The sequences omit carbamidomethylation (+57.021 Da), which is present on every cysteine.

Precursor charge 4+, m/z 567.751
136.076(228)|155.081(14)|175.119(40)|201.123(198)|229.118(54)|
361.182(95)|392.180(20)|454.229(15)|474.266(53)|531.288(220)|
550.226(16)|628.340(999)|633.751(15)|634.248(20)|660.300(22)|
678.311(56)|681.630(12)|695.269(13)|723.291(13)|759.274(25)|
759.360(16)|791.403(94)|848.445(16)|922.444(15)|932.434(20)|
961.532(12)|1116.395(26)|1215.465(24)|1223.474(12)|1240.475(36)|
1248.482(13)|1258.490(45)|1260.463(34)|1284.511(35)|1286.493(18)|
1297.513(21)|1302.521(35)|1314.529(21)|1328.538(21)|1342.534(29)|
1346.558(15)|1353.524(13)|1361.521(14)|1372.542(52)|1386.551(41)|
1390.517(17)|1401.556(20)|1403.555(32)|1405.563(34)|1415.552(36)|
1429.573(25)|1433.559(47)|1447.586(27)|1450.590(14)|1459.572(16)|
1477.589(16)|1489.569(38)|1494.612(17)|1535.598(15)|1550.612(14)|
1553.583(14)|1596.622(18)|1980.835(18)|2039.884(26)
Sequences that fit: no peptide assigned
Precursor neutral mass: 2266.975 Da

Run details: Sample organism: Mus musculus. Sample conditions: material: CD4+ effector T cells; extract: Strep-Tactin affinity purification of PD-1 complexes. The sample was digested using trypsin. The spectra were recorded on Orbitrap Fusion Lumos. The software merged each recognised isotope cluster into one peak at charge 1.